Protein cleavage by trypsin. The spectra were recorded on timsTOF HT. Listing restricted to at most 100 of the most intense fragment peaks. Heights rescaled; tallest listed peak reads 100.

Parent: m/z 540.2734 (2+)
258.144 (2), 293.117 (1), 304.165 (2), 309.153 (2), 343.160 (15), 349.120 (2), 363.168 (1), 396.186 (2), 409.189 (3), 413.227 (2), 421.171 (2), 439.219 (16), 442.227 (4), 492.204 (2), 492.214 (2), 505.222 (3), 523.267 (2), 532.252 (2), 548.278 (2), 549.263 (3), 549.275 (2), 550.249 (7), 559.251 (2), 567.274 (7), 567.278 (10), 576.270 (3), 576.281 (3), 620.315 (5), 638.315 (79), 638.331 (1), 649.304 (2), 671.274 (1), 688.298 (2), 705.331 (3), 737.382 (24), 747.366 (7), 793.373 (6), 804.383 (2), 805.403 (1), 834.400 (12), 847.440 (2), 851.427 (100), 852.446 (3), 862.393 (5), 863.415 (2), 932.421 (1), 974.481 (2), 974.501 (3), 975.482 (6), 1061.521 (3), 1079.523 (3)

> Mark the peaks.
y3+ 439.22, y4+ 567.28, y5+ 638.32, y6+ 737.38, y7+ 851.43, b3+ 343.16, b4+ 442.23, b7+ 804.38, y2-H2O+ 258.14, y4-H2O+ 549.26, y4-NH3+ 550.25, y7-NH3+ 834.40, internal-AQY 363.17, internal-QYE 421.17

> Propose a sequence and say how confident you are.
{"DINVAQYEK": "99%"}